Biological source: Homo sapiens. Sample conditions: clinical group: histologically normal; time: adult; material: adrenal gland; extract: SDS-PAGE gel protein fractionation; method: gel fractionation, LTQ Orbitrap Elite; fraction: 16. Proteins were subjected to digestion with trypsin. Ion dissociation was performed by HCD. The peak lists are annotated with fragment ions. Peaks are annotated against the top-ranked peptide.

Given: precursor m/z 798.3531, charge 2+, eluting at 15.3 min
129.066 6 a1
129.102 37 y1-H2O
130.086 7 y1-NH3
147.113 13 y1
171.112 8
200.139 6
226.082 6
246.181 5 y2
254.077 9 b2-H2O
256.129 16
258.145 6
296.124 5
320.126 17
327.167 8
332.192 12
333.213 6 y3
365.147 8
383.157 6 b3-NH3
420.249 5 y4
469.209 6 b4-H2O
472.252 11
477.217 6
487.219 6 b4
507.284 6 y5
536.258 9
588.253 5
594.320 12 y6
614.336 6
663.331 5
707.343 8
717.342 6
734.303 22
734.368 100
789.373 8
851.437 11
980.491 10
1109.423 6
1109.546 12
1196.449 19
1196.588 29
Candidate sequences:
  [+42.0106]-NDKSEEEQSSSSVK [very high]
Molecular formula: C62H102N18O31
Matched intensity: 26%
Taxon: Homo sapiens